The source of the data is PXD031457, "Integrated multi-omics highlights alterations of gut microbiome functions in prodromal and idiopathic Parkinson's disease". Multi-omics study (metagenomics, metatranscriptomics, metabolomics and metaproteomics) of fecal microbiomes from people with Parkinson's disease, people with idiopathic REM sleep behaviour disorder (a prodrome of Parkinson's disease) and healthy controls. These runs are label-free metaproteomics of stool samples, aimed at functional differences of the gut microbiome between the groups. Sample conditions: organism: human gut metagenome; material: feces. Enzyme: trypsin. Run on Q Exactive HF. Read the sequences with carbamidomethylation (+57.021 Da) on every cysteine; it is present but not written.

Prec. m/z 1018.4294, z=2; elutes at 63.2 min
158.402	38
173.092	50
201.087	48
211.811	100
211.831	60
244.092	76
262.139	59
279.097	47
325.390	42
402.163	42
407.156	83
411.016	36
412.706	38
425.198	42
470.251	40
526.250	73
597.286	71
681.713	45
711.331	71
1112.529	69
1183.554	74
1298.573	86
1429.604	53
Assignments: y12 = 1298.573, int(YDQ) = 407.156, int(DQ) = 244.092, y11 = 1183.554, y4 = 526.250, y6 = 711.331, y5 = 597.286, y10 = 1112.529, y2 = 262.139, y13 = 1429.604, a2 = 173.092, b2 = 201.087, int(YD) = 279.097, y3 = 425.198
Best hit: EAYDQMDASSNLNATYDK
Probability: 0.99
Other contenders: none
Modified residues: none
Theoretical neutral mass: 2034.8477 Da
Share of listed intensity explained: 67%
Bond coverage: 10 of 17
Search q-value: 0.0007
Observed mass: 2034.844 Da
Stretches of unproven order: E1-A2, Y3-Q5, S9-L12, D17-K18